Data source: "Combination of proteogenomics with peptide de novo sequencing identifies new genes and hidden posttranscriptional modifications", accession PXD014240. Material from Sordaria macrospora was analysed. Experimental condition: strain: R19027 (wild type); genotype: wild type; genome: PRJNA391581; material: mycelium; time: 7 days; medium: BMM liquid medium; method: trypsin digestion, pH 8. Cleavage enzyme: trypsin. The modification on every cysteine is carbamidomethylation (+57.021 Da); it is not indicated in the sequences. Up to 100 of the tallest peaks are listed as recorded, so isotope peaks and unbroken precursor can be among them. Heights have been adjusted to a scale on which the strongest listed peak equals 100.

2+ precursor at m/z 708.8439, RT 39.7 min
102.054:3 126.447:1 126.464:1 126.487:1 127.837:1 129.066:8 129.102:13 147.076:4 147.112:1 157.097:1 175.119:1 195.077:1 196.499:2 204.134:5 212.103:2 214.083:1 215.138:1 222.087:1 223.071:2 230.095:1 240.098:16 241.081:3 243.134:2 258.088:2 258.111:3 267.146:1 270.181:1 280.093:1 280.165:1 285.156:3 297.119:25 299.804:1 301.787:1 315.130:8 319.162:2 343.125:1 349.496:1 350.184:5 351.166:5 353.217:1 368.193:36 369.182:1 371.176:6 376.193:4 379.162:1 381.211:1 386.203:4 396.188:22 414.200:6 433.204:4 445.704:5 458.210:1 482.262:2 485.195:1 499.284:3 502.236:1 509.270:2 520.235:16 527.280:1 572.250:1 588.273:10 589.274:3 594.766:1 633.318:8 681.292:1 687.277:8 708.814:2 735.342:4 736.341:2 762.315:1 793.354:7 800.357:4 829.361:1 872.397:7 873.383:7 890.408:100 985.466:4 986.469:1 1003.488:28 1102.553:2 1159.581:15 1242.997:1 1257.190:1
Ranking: {"EQGVLPCISNDGK": "99%"}
Chemical formula: C58H97N17O22S | Calculated mass: 1415.6715 Da | Precursor error: +1.2 ppm | Explained intensity: 75% | Bond coverage: 11 of 12 | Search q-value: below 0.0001 | Species: Sordaria macrospora | Neutral mass: 1415.673 Da
Identified fragments: 147.11 (y_1); 204.13 (y_2); 319.16 (y_3); 433.20 (y_4); 520.24 (y_5); 633.32 (y_6); 793.35 (y_7); 890.41 (y_8); 445.70 (y_8^2); 1003.49 (y_9); 1102.55 (y_10); 1159.58 (y_11); 258.11 (b_2); 315.13 (b_3); 414.20 (b_4); 527.28 (b_5); 129.10 (y_1-H2O); 872.40 (y_8-H2O); 873.38 (y_8-NH3); 985.47 (y_9-H2O); 240.10 (b_2-H2O); 241.08 (b_2-NH3); 297.12 (b_3-H2O); 396.19 (b_4-H2O); 509.27 (b_5-H2O); 102.05 (a_1); 386.20 (a_4); 499.28 (a_5); 157.10 (int(GV)); 230.10 (int(PC-CO)); 258.09 (int(PC)); 270.18 (int(GVL)); 285.16 (int(QGV)); 371.18 (int(LPC)); 458.21 (int(PCIS)); 572.25 (int(PCISN)); 687.28 (int(PCISND)); 986.47 (y_9-H2O M+1)